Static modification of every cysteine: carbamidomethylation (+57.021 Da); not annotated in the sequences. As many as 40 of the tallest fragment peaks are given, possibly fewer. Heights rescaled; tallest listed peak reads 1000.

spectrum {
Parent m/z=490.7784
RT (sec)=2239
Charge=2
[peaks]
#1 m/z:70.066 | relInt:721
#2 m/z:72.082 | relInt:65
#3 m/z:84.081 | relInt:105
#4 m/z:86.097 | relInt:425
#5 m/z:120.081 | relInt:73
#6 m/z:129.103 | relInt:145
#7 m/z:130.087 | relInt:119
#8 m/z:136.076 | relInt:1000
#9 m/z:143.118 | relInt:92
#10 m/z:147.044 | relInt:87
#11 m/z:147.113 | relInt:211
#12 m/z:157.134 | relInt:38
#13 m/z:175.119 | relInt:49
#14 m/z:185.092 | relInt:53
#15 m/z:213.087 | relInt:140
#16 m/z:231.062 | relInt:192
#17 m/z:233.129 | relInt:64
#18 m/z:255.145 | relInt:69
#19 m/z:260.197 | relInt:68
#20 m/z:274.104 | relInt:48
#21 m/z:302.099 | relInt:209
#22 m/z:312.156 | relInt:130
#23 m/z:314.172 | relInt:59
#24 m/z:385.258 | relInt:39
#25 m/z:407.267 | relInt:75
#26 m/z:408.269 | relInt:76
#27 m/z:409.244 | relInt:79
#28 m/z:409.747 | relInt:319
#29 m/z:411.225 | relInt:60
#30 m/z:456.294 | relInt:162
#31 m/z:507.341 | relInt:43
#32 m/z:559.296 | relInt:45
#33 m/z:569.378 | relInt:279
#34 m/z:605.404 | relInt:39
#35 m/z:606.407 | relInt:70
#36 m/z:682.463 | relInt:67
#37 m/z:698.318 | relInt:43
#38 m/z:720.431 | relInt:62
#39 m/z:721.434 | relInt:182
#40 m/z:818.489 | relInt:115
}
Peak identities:
ion	m/z
y1 +K	147.11
y2 +L	260.20
y3 +F	407.27
y5 +VV	605.40
y6 +D	720.43
y7++ +P	409.24
y1-H2O	129.10
y1-NH3	130.09
a2	233.13
int(PD-CO)	185.09
int(PD)	213.09
int(PDV)	312.16
int(DVV)	314.17
int(PDVV)	411.23
immonium P	70.07
immonium V	72.08
immonium K-NH3	84.08
immonium L/I	86.10
immonium F	120.08
immonium Y	136.08
Leading candidate: YPDVVFLK
Probability correct: 0.99
Mods: none | Monoisotopic mass: 979.5379 Da | Mass error: +4.5 ppm | Share of listed intensity explained: 62% | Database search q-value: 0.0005 | Precursor neutral mass: 979.542 Da | Order not shown by the fragments: none

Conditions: Proteins were cut into peptides with trypsin. Measurements were performed with Q Exactive HF as the instrument.